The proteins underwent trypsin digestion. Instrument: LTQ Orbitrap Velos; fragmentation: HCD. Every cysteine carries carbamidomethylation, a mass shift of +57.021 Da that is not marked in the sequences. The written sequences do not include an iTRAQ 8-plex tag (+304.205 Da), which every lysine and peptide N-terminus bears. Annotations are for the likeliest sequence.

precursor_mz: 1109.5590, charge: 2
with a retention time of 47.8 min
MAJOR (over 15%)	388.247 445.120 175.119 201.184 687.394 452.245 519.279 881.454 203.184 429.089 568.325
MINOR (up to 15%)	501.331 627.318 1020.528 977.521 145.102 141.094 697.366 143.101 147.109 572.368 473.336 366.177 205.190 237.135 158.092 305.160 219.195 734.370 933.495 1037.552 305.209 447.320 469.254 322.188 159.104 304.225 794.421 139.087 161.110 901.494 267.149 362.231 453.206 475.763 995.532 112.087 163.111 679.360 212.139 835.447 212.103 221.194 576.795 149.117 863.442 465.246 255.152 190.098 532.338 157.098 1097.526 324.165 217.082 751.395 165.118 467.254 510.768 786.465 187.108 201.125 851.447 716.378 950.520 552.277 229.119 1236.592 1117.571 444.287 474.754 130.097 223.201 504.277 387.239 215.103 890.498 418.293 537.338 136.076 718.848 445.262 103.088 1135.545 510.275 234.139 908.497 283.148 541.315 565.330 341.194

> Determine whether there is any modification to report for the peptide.
Yes, it has oxidation on M1.

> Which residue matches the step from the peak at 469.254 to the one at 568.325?
The gap equals 99.071 and corresponds to valine (V), which has a residue mass of 99.068.

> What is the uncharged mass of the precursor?
A neutral mass of 2217.103 Da follows from (m/z − 1.00728) × 2.

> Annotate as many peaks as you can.
175.119: y1
322.188: y2
469.254: y3
568.325: y4
697.366: y5
950.520: y7
1037.552: y8
519.279: y8++
576.795: y9++
627.318: y10++
734.370: y12++
452.245: b1
565.330: b2
751.395: b4
158.092: y1-NH3
305.160: y2-NH3
679.360: y5-H2O
933.495: y7-NH3
1020.528: y8-NH3
510.275: y8-H2O++
510.768: y8-NH3++
1135.545: y9-NH3
1236.592: y10-NH3
501.331: b2-CH4SO
572.368: b3-CH4SO
687.394: b4-CH4SO
786.465: b5-CH4SO
901.494: b6-CH4SO
1117.571: b8-CH4SO
537.338: a2
341.194: int SPR
112.087: immonium R-NH3
305.209: cleaved tag

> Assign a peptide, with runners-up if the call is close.
  M[Oxidation]IADVDTDSPREVFFR | 99%

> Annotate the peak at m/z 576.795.
m/z 576.795 represents y9++, namely the last 9 residues (DSPREVFFR), charge 2+.

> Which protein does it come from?
Apoptosis regulator BAX (Bax, Q63690, Rattus norvegicus), residues 79 to 94; the same sequence is also encoded elsewhere (other genes: 1).

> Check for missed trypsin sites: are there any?
Count: 1. Location: after R11.